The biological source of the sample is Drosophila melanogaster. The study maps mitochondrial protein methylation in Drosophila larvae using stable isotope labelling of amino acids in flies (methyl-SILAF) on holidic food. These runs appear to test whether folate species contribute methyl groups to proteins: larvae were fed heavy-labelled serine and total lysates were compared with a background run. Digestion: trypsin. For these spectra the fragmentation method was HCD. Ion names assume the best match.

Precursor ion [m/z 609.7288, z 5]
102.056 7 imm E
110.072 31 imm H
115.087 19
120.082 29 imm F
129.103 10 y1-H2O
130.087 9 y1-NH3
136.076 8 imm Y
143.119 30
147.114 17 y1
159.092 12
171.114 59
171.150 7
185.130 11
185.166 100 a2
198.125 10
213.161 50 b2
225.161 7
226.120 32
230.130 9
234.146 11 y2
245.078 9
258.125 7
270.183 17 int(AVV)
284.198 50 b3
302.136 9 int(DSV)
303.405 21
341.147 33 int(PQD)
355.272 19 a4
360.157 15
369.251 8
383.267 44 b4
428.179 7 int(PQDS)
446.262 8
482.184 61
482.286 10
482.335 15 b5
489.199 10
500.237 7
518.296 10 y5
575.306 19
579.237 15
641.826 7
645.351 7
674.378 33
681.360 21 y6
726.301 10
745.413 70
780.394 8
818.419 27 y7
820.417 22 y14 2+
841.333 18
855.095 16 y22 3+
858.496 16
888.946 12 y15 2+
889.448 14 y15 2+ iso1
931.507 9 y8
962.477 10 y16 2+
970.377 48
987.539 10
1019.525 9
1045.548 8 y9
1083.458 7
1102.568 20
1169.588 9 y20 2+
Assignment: VIAVVPQDSVLFHNTIEHNIHYGNLSK - confident
PTMs: none
Error: +6.5 ppm
Backbone bonds with an ion: 15 of 26